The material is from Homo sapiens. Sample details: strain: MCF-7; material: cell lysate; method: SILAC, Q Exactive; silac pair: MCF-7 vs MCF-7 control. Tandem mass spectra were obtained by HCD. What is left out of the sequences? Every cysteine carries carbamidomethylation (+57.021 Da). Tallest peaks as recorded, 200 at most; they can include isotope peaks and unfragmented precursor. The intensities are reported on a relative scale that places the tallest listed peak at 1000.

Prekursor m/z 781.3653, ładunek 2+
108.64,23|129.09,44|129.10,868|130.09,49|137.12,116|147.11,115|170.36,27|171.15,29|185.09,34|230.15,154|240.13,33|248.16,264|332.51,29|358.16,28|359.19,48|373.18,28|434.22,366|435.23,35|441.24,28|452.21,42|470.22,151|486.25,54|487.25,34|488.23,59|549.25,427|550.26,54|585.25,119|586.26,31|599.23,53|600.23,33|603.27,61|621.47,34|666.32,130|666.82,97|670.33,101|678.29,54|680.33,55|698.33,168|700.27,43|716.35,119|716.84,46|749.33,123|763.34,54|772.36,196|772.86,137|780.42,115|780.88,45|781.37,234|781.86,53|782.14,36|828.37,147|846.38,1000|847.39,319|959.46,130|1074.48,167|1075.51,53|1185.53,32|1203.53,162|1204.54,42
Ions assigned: 147.11 -> y1 +K, 248.16 -> y2 +T, 434.22 -> y4 +GE, 549.25 -> y5 +N(deam), 678.29 -> y6 +E, 749.33 -> y7 +A, 846.38 -> y8 +P, 959.46 -> y9 +L, 1074.48 -> y10 +D, 1203.53 -> y11 +E, 666.32 -> y12 2+ +K, 716.84 -> y13 2+ +T, 359.19 -> b3 +ETK, 488.23 -> b4 +E, 603.27 -> b5 +D, 716.35 -> b6 +L, 1185.53 -> b11, 129.10 -> y1-H2O, 130.09 -> y1-NH3, 230.15 -> y2-H2O, 828.37 -> y8-H2O, 470.22 -> b4-H2O, 585.25 -> b5-H2O, 698.33 -> b6-H2O, 772.36 -> parent-H2O 2+, 781.37 -> parent 2+, 486.25 -> int(KEDL), 599.23 -> int(PAEN(deam)GE), 435.23 -> y4 13C, 550.26 -> y5 13C, 586.26 -> b5-H2O 13C, 600.23 -> int(PAEN(deam)GE) 13C, 666.82 -> y12 2+ 13C, 772.86 -> parent-H2O 2+ 13C, 781.86 -> parent 2+ 13C, 847.39 -> y8 13C, 1204.54 -> y11 13C
Candidates, best first:
1. ETKEDLPAEN(deam)GETK	0.99
Modifications: deamidation on N10 | Theoretical neutral mass: 1560.7155 Da | Precursor error: +0.3 ppm | Share of listed intensity explained: 86% | Bond coverage: 13 of 13 | Protein match: Non-histone chromosomal protein HMG-14 (HMGN1, P05114) | Location: 69-82 | Species: Homo sapiens | Measured neutral mass: 1560.716 Da